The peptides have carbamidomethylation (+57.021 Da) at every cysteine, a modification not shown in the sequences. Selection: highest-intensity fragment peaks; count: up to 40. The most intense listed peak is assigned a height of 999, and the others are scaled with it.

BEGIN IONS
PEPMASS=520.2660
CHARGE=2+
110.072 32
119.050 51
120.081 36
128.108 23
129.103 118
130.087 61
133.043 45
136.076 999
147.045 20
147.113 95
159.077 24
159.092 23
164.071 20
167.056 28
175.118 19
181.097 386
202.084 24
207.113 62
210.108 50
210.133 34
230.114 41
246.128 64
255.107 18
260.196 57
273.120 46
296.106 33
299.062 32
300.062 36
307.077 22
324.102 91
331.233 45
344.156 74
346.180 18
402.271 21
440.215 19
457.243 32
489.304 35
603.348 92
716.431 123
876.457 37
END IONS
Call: YCINSAALK
Estimated confidence: 99%
PTMs: only the fixed ones
Calculated mass: 1038.5168 Da
Error: +0.6 ppm
Source protein: Peptide methionine sulfoxide reductase MsrB (pmsR, Q0KBH2)
Position in protein: 117-125
Fragment annotation:
147.113 → y1
260.196 → y2
331.233 → y3
402.271 → y4
489.304 → y5
603.348 → y6
716.431 → y7
876.457 → y8
324.102 → b2
129.103 → y1-H2O
130.087 → y1-NH3
296.106 → a2
159.077 → int(SA)
202.084 → int(NS)
230.114 → int(SAA)
255.107 → int(NSA-H2O)
273.120 → int(NSA)
344.156 → int(NSAA)
133.043 → imm C(cam)
136.076 → imm Y

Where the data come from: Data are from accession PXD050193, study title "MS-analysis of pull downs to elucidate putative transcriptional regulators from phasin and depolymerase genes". organism=Cupriavidus necator H16. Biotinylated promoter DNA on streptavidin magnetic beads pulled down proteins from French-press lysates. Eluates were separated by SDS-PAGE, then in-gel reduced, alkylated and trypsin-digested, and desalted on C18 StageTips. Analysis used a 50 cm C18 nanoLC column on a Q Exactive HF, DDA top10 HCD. Protease used: trypsin. For these measurements the instrument was Q Exactive HF. These are deconvoluted peaks, so an ion of higher charge, the precursor included, can appear at its 1+ m/z.